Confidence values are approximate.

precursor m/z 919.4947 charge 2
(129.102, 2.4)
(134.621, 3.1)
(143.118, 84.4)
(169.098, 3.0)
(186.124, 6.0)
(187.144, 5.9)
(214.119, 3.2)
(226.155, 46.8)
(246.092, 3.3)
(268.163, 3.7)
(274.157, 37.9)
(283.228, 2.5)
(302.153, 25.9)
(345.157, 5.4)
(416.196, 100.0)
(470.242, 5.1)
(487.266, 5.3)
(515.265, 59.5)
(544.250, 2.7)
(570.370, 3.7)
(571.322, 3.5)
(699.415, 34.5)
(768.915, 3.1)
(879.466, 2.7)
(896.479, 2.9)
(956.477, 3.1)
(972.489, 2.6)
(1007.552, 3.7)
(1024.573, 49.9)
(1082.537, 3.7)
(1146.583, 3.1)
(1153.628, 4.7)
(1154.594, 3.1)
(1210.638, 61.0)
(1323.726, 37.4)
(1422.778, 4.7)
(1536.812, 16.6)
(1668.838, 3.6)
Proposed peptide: IM(+57.02)NVIGEPIDERGPIK 0.40 / (+57.02)-IMNVIGEPIDERGPIK 0.35
These differ only in where the modification sits.
Precursor neutral mass: 1836.975 Da
Matched peaks (first sequence): 416.20 is b3, 1210.64 is y11, 515.27 is b4, 1024.57 is y9, 274.16 is a2, 1323.73 is y12, 699.42 is y6, 302.15 is b2, 1536.81 is y14, 186.12 is internal-NV-CO, 487.27 is a4, 1153.63 is y10, 1422.78 is y13, 1007.55 is y9-NH3, 570.37 is y5, 268.16 is internal-GPI, 214.12 is internal-NV, 768.92 is y14^2+, 129.10 is y1-H2O

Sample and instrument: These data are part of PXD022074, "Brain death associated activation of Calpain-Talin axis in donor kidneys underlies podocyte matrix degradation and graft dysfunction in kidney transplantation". The sample under study is from Homo sapiens. The sample: run type: fraction series; material: kidney cortex biopsy, pooled; fraction: gel slice 13. Enzyme: trypsin. MS/MS acquired on Q Exactive HF.